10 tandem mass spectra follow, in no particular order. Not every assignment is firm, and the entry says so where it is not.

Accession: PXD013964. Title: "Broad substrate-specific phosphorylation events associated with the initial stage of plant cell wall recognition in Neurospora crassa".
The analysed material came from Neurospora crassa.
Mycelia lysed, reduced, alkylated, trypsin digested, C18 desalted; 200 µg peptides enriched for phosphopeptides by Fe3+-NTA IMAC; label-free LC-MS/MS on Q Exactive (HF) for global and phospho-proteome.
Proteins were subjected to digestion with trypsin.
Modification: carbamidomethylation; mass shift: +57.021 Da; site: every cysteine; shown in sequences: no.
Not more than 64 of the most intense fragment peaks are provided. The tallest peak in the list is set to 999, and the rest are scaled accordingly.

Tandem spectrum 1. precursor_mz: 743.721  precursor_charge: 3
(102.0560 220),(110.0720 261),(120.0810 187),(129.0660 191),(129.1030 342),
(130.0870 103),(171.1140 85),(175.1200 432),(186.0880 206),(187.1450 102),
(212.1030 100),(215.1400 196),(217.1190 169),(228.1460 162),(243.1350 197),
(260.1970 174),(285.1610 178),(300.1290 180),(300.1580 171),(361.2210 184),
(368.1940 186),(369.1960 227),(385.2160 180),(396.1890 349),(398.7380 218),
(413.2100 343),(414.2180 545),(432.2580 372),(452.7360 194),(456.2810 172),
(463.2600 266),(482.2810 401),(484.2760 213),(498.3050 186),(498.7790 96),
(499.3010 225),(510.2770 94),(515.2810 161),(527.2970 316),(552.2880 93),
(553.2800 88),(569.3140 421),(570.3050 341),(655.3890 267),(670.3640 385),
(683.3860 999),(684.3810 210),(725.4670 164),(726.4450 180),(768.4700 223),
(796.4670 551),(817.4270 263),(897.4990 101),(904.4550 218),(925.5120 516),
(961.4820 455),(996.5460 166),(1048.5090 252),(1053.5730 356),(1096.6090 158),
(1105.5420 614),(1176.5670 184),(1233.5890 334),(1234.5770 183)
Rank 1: ARPGSTIIEAGAGSGSFTHASVR (0.99)
Peak labels:
- 102.06: imm E
- 110.07: imm H
- 120.08: imm F
- 129.07: int AG
- 175.12: y1
- 186.09: int GAG
- 187.15: int TI-CO
- 215.14: int TI
- 228.15: b2
- 243.14: int IE
- 285.16: y5^2
- 361.22: y3
- 398.74: b8^2
- 432.26: y4
- 452.74: y8^2
- 463.26: b9^2
- 498.78: b10^2
- 527.30: b11^2
- 552.29: b6-H2O
- 553.28: y11^2
- 569.31: y5
- 570.31: b6
- 655.39: a7
- 670.36: y6
- 683.39: b7
- 768.47: a8
- 796.47: b8
- 817.43: y7
- 904.46: y8
- 925.51: b9
- 961.48: y9
- 996.55: b10
- 1048.51: y10
- 1053.57: b11
- 1105.54: y11
- 1176.57: y12
- 1233.59: y13

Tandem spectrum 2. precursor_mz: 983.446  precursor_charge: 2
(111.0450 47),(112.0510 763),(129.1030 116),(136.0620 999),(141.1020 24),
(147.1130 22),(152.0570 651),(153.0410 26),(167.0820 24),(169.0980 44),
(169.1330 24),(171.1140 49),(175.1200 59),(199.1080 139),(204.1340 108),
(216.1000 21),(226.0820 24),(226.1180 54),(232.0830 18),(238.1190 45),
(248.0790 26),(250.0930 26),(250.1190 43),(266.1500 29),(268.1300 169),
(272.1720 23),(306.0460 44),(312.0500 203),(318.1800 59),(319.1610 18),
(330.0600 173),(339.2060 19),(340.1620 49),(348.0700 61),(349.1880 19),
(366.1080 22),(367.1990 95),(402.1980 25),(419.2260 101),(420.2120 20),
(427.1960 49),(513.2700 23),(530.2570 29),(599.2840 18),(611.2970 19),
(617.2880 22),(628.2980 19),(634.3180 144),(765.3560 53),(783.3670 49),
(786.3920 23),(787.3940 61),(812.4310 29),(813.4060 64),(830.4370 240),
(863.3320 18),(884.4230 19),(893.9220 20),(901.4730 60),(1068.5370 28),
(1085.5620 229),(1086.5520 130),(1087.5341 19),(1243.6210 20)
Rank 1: TPS[+79.9663]VGNSSAPSAPVSQTNGK (0.70); or TPSVGNS[+79.9663]SAPSAPVSQTNGK (0.25)
Positional isomers that this scan does not fully resolve.
Peak labels (top candidate):
- 129.10: y1-H2O
- 147.11: y1
- 171.11: a2
- 199.11: b2
- 204.13: y2
- 268.13: b3-H3PO4
- 318.18: y3
- 366.11: b3
- 367.20: b4-H3PO4
- 402.20: y4-NH3
- 419.23: y4
- 513.27: int PVSQT
- 530.26: y5-NH3
- 617.29: y6-NH3
- 634.32: y6
- 783.37: b9-H3PO4
- 812.43: y8-H2O
- 813.41: y8-NH3
- 830.44: y8
- 863.33: b9-H2O
- 901.47: y9
- 1068.54: y11-NH3
- 1085.56: y11
- 1243.62: y13

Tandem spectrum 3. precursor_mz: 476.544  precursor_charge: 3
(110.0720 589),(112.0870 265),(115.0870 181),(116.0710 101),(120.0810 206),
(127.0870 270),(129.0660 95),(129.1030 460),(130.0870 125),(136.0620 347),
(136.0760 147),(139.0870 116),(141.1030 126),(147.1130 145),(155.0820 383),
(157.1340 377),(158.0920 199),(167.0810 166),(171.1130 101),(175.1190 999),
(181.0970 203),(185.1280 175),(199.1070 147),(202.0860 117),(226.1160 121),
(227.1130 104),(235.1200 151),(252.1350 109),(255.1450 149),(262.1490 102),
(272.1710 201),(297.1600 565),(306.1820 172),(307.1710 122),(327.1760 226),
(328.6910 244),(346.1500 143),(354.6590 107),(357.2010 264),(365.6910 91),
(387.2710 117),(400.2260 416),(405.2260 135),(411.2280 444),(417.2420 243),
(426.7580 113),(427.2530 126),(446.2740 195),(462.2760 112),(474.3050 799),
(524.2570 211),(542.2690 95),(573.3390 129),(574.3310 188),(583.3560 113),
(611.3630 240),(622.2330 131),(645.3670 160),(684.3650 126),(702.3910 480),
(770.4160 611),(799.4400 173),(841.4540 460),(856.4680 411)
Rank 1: SRT[+79.9663]GAS[+79.9663]PHSLVR (0.70); or S[+79.9663]RTGAS[+79.9663]PHSLVR (0.25)
Positional isomers that this scan does not fully resolve.
Peak labels (top candidate):
- 110.07: imm H
- 112.09: imm R-NH3
- 158.09: y1-NH3
- 175.12: y1
- 227.11: b2-NH3
- 306.18: y5^2
- 327.18: b3-H3PO4
- 387.27: y3
- 474.31: y4
- 611.36: y5
- 622.23: b6-H3PO4

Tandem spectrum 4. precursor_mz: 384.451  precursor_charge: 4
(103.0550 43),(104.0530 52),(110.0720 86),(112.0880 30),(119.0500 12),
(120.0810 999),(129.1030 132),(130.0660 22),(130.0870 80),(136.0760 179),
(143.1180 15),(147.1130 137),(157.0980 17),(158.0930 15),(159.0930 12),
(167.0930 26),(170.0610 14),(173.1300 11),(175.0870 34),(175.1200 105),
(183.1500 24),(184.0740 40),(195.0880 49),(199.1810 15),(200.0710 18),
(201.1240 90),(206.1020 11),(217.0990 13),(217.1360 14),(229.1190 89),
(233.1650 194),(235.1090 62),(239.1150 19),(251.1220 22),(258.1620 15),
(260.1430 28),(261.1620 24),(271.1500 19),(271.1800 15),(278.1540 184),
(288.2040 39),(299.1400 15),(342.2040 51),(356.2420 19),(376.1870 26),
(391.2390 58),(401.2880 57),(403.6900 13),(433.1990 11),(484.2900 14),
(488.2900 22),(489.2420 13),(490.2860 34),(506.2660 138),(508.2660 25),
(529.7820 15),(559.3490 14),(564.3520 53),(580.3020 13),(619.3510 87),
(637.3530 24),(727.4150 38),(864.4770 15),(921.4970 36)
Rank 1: DFLTHGHYYLIR (0.98)
Peak labels:
- 110.07: imm H
- 112.09: imm R-NH3
- 120.08: imm F
- 136.08: imm Y
- 158.09: y1-NH3
- 167.09: int HG-CO
- 175.12: y1
- 195.09: int HG
- 233.17: int FL-CO
- 235.11: a2
- 239.12: int TH
- 261.16: int FL
- 271.18: y2-NH3
- 288.20: y2
- 376.19: b3
- 401.29: y3
- 433.20: int THGH
- 529.78: y8^2
- 564.35: y4
- 580.30: y9^2
- 727.42: y5
- 864.48: y6
- 921.50: y7

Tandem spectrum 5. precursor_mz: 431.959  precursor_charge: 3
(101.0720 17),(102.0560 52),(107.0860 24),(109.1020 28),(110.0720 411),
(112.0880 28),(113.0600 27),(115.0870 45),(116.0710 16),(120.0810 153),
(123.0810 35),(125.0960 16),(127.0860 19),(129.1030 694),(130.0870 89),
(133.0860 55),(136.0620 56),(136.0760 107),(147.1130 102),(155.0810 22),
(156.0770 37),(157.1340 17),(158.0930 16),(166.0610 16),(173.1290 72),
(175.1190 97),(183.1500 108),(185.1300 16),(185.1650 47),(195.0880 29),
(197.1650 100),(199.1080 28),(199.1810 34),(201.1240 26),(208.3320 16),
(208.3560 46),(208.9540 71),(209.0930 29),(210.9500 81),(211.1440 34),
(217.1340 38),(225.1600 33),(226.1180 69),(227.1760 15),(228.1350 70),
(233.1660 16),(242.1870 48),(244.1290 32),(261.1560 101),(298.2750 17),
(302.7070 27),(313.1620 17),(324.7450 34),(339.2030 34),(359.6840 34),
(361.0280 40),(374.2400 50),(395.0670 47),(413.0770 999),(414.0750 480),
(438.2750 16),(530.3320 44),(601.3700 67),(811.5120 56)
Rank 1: KILKPIAGVLNK (0.90)
Peak labels:
- 129.10: y1-H2O
- 130.09: y1-NH3
- 147.11: y1
- 225.16: b2-NH3
- 242.19: b2
- 244.13: y2-NH3
- 261.16: y2
- 374.24: y3
- 530.33: y5
- 601.37: y6
- 811.51: y8

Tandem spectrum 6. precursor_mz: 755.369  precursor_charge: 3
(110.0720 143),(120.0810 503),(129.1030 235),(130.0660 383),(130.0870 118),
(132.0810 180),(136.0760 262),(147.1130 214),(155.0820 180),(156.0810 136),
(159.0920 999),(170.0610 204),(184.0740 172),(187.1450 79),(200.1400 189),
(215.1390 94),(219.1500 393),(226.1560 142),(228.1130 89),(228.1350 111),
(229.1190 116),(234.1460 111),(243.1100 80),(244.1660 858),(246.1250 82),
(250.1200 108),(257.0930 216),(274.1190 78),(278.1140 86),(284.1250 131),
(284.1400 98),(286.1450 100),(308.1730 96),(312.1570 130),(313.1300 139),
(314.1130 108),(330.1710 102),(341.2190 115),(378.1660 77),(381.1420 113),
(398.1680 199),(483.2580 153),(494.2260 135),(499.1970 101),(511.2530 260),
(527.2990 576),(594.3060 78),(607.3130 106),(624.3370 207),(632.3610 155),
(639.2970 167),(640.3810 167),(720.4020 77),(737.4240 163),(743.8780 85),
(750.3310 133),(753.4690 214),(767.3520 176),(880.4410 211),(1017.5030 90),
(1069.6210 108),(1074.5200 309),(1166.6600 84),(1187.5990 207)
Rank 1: WSGANYVDAILGHIQSGSSSSK (0.90)
Peak labels:
- 110.07: imm H
- 129.10: y1-H2O
- 130.09: y1-NH3
- 136.08: imm Y
- 147.11: y1
- 159.09: imm W
- 234.15: y2
- 243.11: int GAN
- 246.13: a2
- 274.12: b2
- 308.17: int LGH
- 313.13: b3-H2O
- 378.17: int YVD
- 499.20: b5-NH3
- 594.31: y12^2
- 639.30: y7
- 743.88: y15^2
- 750.33: y8-NH3
- 767.35: y8
- 880.44: y9
- 1017.50: y10
- 1074.52: y11
- 1187.60: y12

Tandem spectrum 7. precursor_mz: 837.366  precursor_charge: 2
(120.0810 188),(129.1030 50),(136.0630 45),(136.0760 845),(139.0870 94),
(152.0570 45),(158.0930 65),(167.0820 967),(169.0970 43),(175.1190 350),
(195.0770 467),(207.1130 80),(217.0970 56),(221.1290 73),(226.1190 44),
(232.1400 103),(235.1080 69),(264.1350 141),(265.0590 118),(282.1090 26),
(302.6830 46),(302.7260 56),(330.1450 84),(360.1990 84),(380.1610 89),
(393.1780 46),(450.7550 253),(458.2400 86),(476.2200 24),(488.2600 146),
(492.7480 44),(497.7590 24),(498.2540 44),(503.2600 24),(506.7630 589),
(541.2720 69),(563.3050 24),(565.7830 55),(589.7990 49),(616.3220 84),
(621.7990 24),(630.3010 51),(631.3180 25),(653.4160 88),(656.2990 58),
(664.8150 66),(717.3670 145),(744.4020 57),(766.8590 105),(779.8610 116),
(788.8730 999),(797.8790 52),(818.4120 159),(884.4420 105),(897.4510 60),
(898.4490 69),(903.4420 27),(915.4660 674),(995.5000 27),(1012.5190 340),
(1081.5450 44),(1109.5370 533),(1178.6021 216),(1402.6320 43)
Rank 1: FSYPS[+79.9663]PPTTQQQGR (0.99)
Peak labels:
- 120.08: imm F
- 136.08: imm Y
- 158.09: y1-NH3
- 175.12: y1
- 207.11: a2
- 217.10: b2-H2O
- 232.14: y2
- 235.11: b2
- 265.06: int PS[+79.9663]
- 360.20: y3
- 380.16: b3-H2O
- 458.24: y8^2
- 488.26: y4
- 497.76: y9-H2O^2
- 498.25: y9-NH3^2
- 506.76: y9^2
- 541.27: y10-H3PO4^2
- 589.80: y11-H3PO4^2
- 616.32: y5
- 717.37: y6
- 818.41: y7
- 897.45: y8-H2O
- 898.45: y8-NH3
- 915.47: y8
- 995.50: y9-NH3
- 1012.52: y9
- 1081.55: y10-H3PO4
- 1178.60: y11-H3PO4

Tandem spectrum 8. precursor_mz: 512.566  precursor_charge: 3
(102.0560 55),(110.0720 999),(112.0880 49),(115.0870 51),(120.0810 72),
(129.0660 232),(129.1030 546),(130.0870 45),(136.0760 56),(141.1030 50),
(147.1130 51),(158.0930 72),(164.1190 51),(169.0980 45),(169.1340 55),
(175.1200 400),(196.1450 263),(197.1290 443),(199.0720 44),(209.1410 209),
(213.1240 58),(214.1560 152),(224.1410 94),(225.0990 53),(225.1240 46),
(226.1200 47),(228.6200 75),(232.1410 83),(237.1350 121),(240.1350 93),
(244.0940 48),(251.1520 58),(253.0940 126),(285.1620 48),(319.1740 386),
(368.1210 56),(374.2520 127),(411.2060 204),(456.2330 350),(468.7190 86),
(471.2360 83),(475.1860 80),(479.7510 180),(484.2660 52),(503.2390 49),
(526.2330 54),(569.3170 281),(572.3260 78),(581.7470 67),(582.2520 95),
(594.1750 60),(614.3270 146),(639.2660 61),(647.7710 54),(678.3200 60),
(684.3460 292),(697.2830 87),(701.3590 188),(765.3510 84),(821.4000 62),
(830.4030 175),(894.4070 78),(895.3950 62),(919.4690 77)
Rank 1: QINEDDHDLHSGR (0.99)
Peak labels:
- 102.06: imm E
- 110.07: imm H
- 112.09: imm R-NH3
- 158.09: y1-NH3
- 175.12: y1
- 214.16: a2
- 224.14: b2-H2O
- 225.10: int HS
- 225.12: b2-NH3
- 228.62: y4^2
- 232.14: y2
- 244.09: int NE
- 251.15: int LH
- 253.09: int DH
- 285.16: y5^2
- 319.17: y3
- 368.12: int DDH
- 411.21: y7^2
- 456.23: y4
- 468.72: y8^2
- 475.19: b8-H2O^2
- 503.24: int HDLH
- 526.23: y9^2
- 569.32: y5
- 581.75: y10-H2O^2
- 582.25: b5-H2O
- 639.27: y11-NH3^2
- 647.77: y11^2
- 684.35: y6
- 697.28: b6-H2O
- 821.40: y7

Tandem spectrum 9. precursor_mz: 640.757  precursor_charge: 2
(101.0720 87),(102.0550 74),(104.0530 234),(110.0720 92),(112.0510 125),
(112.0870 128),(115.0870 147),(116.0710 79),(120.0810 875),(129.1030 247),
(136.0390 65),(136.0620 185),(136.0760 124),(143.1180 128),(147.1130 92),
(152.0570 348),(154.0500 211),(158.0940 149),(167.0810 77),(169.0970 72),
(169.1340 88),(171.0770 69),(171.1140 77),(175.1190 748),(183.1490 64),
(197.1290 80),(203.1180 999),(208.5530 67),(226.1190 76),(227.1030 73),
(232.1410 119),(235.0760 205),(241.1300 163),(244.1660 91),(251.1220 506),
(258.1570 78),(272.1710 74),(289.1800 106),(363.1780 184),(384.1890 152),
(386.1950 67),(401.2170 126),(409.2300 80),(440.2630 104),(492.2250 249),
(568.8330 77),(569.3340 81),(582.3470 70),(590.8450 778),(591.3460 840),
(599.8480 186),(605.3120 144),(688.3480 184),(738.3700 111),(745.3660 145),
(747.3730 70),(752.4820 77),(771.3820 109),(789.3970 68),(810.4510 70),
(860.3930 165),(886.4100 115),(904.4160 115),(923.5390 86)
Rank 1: FMDTT[+79.9663]IEMGR (0.80); or FMDT[+79.9663]TIEMGR (0.20)
Positional isomers that this scan does not fully resolve.
Peak labels (top candidate):
- 102.06: imm E
- 104.05: imm M
- 112.09: imm R-NH3
- 120.08: imm F
- 158.09: y1-NH3
- 175.12: y1
- 232.14: y2
- 251.12: a2
- 363.18: y3
- 492.23: y4
- 605.31: y5
- 688.35: y6-H3PO4
- 789.40: y7-H3PO4
- 904.42: y8-H3PO4

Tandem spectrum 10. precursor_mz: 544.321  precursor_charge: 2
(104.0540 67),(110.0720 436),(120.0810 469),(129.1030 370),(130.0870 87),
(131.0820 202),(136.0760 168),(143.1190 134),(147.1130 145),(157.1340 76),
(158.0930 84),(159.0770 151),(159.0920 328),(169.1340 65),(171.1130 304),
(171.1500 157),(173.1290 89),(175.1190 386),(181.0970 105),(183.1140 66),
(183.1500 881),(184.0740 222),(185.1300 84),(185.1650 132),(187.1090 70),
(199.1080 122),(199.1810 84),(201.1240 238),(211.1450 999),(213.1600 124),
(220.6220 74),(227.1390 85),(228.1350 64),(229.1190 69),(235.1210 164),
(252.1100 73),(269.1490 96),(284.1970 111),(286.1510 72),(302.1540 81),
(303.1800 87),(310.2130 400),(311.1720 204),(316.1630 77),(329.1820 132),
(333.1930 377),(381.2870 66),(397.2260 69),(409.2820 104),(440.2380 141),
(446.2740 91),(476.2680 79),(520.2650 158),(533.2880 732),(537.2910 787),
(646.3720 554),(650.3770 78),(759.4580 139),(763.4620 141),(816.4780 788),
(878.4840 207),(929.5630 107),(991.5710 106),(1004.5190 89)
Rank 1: SAIGLLGMIGR (0.99)
Peak labels:
- 104.05: imm M
- 131.08: a2
- 158.09: y1-NH3
- 159.08: b2
- 175.12: y1
- 284.20: int IGL
- 302.15: int LGM
- 311.17: b4-H2O
- 329.18: b4
- 476.27: y4
- 533.29: y5
- 646.37: y6
- 759.46: y7
- 816.48: y8
- 929.56: y9